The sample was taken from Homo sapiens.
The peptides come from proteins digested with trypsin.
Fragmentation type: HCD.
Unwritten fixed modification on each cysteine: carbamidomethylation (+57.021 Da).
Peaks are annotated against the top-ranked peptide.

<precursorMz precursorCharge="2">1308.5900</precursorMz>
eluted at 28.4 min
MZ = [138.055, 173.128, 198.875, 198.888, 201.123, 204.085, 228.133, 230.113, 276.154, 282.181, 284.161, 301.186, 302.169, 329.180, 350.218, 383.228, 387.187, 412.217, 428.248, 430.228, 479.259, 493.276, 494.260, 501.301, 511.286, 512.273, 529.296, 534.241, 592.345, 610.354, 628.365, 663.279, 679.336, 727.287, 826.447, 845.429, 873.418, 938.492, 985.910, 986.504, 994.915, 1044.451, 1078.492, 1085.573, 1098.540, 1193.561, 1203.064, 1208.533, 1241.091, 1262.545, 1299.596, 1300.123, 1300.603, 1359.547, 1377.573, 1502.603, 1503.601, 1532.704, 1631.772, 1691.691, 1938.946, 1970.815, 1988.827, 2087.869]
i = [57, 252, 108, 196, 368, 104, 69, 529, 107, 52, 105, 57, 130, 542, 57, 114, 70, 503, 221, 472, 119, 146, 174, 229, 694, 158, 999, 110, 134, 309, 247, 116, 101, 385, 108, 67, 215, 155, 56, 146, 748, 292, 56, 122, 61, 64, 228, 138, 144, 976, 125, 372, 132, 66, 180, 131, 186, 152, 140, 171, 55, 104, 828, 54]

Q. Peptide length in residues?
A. 23 residues in total.

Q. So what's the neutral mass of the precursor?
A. 2615.165 Da, obtained as 2 × (m/z − 1.00728).

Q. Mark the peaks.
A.
276.154: y2 +EK
534.241: y4 +EE
663.279: y5 +E
1262.545: y10
1377.573: y11 +N(deam)
1691.691: y14 +GQE
1988.827: y17 +PAE
994.915: y17++
1044.451: y18++ +V
1208.533: y21++ +TQV
201.123: b2 +TV
302.169: b3 +T
430.228: b4 +Q
529.296: b5 +V
628.365: b6 +V
387.187: y3-H2O
1359.547: y11-H2O
1970.815: y17-H2O
985.910: y17-H2O++
284.161: b3-H2O
412.217: b4-H2O
511.286: b5-H2O
512.273: b5-NH3
610.354: b6-H2O
173.128: a2
501.301: a5
1299.596: precursor-H2O++
228.133: internal QV
230.113: internal TQ
329.180: internal VTQ
428.248: internal VTQV

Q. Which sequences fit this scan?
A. TVTQVVPAEGQEN(deam)GQREEEEEEK
Estimated confidence: 99%

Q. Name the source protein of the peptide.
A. Apoptotic chromatin condensation inducer in the nucleus (ACIN1, Q9UKV3), residues 920 to 942.